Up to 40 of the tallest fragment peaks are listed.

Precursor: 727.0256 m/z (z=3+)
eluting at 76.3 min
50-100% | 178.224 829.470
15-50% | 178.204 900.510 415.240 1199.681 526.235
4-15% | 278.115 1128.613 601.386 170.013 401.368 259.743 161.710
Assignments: y4 (601.386) | y6 (829.470) | y6 2+ (415.240) | y7 (900.510) | y9 (1128.613) | b2 (278.115)
Proposed sequence: YNSSVNEWAEVAPMLK(gg)AR (90%)
Modified residues: a diglycine remnant of ubiquitin on K16
Error: +1.0 ppm
Share of listed intensity explained: 47%
Bond coverage: 5 of 17
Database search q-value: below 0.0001
Taxon: Homo sapiens
Stretches of unproven order: Y1-N2, S3-A9, E10-V11, P13-M14, L15-R18

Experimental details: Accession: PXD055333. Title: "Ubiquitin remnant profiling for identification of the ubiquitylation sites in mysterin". Sample origin: Homo sapiens. The sample: strain: HEK293T; material: cells; genotype: mysterin wild type overexpression; extract: K-ε-GG ubiquitin remnant peptide enrichment. The proteins had been digested by trypsin. Data were collected with HCD fragmentation on Orbitrap Fusion Lumos.